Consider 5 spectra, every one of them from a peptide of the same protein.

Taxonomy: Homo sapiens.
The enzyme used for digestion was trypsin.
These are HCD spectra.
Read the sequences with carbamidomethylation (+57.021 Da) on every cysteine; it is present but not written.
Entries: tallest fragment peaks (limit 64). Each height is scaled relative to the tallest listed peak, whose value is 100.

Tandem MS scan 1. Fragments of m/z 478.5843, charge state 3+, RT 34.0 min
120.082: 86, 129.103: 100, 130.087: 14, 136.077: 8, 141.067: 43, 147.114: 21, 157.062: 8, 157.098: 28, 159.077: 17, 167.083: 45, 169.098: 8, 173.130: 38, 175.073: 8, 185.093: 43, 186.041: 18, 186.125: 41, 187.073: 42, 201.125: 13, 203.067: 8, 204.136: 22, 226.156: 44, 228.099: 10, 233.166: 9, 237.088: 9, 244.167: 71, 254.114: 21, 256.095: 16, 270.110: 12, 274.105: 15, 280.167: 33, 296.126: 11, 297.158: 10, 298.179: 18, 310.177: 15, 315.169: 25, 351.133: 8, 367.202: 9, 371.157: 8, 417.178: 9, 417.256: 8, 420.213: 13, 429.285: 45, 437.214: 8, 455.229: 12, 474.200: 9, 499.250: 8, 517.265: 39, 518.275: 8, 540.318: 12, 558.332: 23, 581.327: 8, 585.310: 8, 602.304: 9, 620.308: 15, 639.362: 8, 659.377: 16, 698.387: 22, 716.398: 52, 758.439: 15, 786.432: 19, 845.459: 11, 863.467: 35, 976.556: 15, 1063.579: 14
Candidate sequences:
1) AN(deam)SPSLFGTEGKPK (firm, 99%)
Identified fragments: 120.082: Imm-F, 129.103: y1-H2O, 130.087: y1-NH3, 147.114: y1, 159.077: a2, 187.073: b2, 226.156: y2-H2O, 244.167: y2, 256.095: b3-H2O, 274.105: b3, 280.167: int PSL-H2O, 297.158: int EGK-H2O, 298.179: int PSL, 315.169: int EGK, 371.157: b4, 429.285: y4, 540.318: y5-H2O, 558.332: y5, 659.377: y6, 698.387: y7-H2O, 716.398: y7, 845.459: y8-H2O, 863.467: y8, 976.556: y9, 1063.579: y10

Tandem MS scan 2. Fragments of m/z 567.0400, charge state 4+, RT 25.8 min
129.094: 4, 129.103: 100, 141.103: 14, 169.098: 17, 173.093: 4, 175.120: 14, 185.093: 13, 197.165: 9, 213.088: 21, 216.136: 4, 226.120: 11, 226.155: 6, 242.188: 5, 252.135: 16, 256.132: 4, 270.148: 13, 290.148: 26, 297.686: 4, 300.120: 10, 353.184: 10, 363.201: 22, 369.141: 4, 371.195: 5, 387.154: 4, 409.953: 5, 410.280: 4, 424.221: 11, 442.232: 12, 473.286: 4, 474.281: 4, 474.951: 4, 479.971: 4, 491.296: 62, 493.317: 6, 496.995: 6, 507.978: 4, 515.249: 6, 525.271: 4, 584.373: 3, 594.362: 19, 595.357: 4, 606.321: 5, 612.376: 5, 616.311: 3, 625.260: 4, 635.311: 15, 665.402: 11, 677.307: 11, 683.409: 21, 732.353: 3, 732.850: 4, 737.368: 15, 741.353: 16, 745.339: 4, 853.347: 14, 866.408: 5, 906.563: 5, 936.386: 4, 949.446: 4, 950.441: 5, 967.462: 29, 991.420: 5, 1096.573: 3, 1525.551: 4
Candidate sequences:
1) KLPATTATPDSSKTEMDSRTK (good, 90%)
Identified fragments: 129.103: y1-H2O, 242.188: b2, 252.135: int PAT-H2O, 270.148: int PAT, 297.686: b6-H2O^2, 300.120: int PDS, 371.195: int PATT, 387.154: int PDSS, 410.280: b4, 442.232: int PATTA, 473.286: y4-H2O, 491.296: y4, 493.317: b5-H2O, 515.249: int PDSSK, 594.362: b6-H2O, 595.357: b6-NH3, 606.321: y5, 612.376: b6, 635.311: y11^2, 665.402: b7-H2O, 683.409: b7, 732.353: y13-H2O^2, 732.850: y13-NH3^2, 737.368: y6, 741.353: y13^2, 866.408: y7, 949.446: y8-H2O, 950.441: y8-NH3, 967.462: y8

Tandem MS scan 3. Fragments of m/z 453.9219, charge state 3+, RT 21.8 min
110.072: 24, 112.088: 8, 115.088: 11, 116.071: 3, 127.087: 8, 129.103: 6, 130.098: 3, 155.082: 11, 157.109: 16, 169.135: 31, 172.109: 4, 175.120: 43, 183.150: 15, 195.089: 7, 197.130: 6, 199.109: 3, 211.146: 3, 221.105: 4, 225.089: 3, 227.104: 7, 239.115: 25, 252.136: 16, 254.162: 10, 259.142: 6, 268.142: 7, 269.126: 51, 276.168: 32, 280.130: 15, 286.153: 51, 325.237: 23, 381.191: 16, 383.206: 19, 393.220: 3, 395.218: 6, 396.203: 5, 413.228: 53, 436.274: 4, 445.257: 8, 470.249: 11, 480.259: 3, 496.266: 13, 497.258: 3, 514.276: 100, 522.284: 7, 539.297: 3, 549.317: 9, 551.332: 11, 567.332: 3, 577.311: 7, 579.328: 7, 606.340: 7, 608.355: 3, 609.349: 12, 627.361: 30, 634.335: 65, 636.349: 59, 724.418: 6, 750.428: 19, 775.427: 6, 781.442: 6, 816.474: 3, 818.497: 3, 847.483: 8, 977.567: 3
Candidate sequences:
1) PERPVGPLTHTR (firm, 99%)
Identified fragments: 110.072: Imm-H, 112.088: Imm-R-NH3, 127.087: int GP-CO, 155.082: int GP, 157.109: y1-H2O, 169.135: int PV-CO, 175.120: y1, 183.150: int PL-CO, 197.130: int PV, 199.109: a2, 211.146: int PL, 221.105: int TH-H2O, 227.104: b2, 239.115: int TH, 254.162: int RP, 259.142: y2-NH3, 268.142: int ER-H2O, 276.168: y2, 286.153: int ER, 383.206: b3, 395.218: y3-H2O, 396.203: y3-NH3, 413.228: y3, 480.259: b4, 496.266: y4-H2O, 514.276: y4, 551.332: a5, 567.332: y10^2, 579.328: b5, 608.355: a6, 609.349: y5-H2O, 627.361: y5, 636.349: b6, 724.418: y6, 781.442: y7, 977.567: y9

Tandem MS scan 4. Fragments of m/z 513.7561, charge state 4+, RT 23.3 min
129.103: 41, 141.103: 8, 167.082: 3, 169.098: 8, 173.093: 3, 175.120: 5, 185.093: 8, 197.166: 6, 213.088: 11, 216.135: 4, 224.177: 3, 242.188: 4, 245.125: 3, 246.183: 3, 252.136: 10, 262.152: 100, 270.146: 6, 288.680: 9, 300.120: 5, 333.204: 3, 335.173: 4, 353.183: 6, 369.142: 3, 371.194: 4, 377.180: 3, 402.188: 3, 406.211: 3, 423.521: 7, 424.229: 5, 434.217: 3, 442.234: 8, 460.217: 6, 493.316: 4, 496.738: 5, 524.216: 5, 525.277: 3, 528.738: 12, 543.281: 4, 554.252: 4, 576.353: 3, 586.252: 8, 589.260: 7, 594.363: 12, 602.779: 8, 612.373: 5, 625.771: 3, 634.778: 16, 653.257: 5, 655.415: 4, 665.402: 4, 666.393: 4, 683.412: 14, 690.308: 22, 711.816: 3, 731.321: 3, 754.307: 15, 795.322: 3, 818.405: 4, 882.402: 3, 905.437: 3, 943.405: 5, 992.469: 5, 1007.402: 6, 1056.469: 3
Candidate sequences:
1) KLPATTATPDSSKTEM(ox)DSR (firm, 99%)
Identified fragments: 141.103: int PA-CO, 169.098: int PA, 173.093: int AT, 175.120: y1, 185.093: int PD-CO, 213.088: int PD, 216.135: int SK, 224.177: b2-H2O, 242.188: b2, 245.125: y2-NH3, 252.136: int PAT-H2O, 262.152: y2, 270.146: int PAT, 300.120: int PDS, 333.204: b7-H2O^2, 369.142: y6-NH3^2, 371.194: int PATT, 377.180: y3, 423.521: y11^3, 442.234: int PATTA, 460.217: y4-CH4SO, 493.316: b5-H2O, 496.738: y9-CH4SO^2, 524.216: y4, 528.738: y9^2, 543.281: int PATTAT, 554.252: y10-CH4SO^2, 586.252: y10^2, 589.260: y5-CH4SO, 594.363: b6-H2O, 602.779: y11-CH4SO^2, 612.373: b6, 625.771: y11-H2O^2, 634.778: y11^2, 653.257: y5, 655.415: a7, 665.402: b7-H2O, 683.412: b7, 690.308: y6-CH4SO, 711.816: y13-H2O^2, 754.307: y6, 818.405: y7-CH4SO, 882.402: y7, 905.437: y8-CH4SO, 992.469: y9-CH4SO, 1056.469: y9

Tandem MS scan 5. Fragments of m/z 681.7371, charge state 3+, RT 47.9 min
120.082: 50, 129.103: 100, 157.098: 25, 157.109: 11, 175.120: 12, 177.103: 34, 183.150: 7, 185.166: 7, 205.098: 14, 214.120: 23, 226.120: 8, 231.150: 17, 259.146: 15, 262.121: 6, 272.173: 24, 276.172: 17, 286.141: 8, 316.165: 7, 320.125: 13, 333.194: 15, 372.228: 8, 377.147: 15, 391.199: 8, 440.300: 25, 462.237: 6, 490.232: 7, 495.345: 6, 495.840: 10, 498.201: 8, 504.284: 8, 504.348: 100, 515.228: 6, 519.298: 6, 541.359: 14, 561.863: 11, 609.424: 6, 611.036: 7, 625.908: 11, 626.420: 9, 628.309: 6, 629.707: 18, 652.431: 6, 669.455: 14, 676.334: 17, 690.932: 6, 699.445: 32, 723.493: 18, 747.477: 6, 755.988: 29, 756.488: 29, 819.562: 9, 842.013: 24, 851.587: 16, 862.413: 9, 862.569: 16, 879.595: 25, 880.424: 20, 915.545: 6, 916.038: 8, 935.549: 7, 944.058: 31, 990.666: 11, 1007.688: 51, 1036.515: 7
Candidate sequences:
1) GVGFGDIFKDKPIKLRPR (firm, 99%)
Identified fragments: 120.082: Imm-F, 129.103: a2, 157.098: b2, 157.109: y1-H2O, 175.120: y1, 177.103: int GF-CO, 205.098: int GF, 214.120: b3, 262.121: int GFG, 272.173: y2, 276.172: int FK, 286.141: int GDI, 320.125: int FGD, 372.228: int KDK, 377.147: int GFGD, 391.199: int FKD, 440.300: y7^2, 495.345: int KLRP, 495.840: y8-NH3^2, 504.284: int DIFK, 504.348: y8^2, 515.228: b6-H2O, 519.298: int FKDK, 541.359: y4, 561.863: y9^2, 625.908: y10^2, 628.309: b7-H2O, 629.707: y16^3, 652.431: y5-NH3, 669.455: y5, 690.932: y11-NH3^2, 699.445: y11^2, 747.477: y12-NH3^2, 755.988: y12^2, 756.488: y12^2 iso1, 842.013: y14^2, 862.569: y7-NH3, 879.595: y7, 915.545: y15^2, 935.549: y16-NH3^2, 944.058: y16^2, 990.666: y8-NH3, 1007.688: y8, 1036.515: b10

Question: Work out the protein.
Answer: SH3 domain-containing kinase-binding protein 1 (SH3KBP1, Q96B97).

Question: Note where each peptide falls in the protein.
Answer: GVGFGDIFKDKPIKLRPR (212-229), KLPATTATPDSSKTEMDSR (247-265), KLPATTATPDSSKTEMDSRTK (247-267), PERPVGPLTHTR (422-433), ANSPSLFGTEGKPK (585-598).

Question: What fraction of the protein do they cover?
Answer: 10% of the protein: 65 of 665 residues.